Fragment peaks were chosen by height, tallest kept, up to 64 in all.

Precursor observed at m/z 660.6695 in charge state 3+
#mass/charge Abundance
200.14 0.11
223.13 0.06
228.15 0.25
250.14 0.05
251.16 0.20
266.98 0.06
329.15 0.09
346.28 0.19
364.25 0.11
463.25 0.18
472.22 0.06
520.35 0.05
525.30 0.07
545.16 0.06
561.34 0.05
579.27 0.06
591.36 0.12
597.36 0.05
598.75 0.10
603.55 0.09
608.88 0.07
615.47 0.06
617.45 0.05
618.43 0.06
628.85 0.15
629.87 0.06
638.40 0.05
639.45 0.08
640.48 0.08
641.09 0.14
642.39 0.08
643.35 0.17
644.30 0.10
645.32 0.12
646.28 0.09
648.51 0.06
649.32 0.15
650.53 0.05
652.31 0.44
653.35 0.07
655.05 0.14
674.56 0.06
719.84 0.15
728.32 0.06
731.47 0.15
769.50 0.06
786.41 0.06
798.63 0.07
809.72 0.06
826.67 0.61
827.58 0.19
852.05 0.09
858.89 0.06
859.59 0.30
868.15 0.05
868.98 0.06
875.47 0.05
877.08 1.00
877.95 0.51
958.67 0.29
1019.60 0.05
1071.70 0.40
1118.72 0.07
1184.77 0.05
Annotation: 645.32 (y6) | 875.47 (y8 +TE) | 719.84 (y14^2) | 769.50 (y15^2 +V) | 826.67 (y17^2 +GG) | 877.08 (y18^2 +T) | 228.15 (b2 +NL) | 329.15 (b3 +T) | 525.30 (b6-NH3) | 638.40 (b7-H2O) | 639.45 (b7-NH3) | 200.14 (a2) | 655.05 (precursor-H2O^3)
Assignment: NLTGGVNGGVHVTEPTNASR (fairly confident, 90%)
PTMs: none
Formula: C81H134N28O30
Precursor mass error: +2.3 ppm
Cleavages seen: 6 of 19
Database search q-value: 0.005

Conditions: Organism of origin: Cutibacterium granulosum DSM 20700. For digestion, trypsin was used. The instrument in this experiment was Orbitrap Fusion Lumos; ions were fragmented by CID. Fragment m/z values are accurate only to about 0.5.